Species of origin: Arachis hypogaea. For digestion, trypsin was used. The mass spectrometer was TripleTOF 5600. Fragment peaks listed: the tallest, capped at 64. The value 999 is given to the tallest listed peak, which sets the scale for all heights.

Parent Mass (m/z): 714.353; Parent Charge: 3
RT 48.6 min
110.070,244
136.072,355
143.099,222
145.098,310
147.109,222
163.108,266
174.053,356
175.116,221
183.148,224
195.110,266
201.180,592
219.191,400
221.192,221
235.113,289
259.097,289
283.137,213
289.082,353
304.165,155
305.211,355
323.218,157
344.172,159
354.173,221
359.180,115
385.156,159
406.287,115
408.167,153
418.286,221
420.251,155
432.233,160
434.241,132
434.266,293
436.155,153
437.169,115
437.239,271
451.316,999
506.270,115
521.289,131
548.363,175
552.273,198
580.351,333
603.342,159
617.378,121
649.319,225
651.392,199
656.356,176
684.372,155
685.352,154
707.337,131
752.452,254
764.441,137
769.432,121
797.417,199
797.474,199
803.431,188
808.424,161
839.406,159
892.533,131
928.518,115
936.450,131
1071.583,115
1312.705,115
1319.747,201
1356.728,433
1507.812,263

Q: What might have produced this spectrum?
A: [Acetyl]-MDFTPPPIEDGFTAEK[iTRAQ8plex]
P(correct): 99%

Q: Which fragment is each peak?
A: b2+ (289.082), intact tag (305.211), a3+ (408.167), b3+ (436.155), y1+ (451.316), y2+ (580.351), y3+ (651.392), y4+ (752.452), y7+ (1071.583), y11+ (1507.812)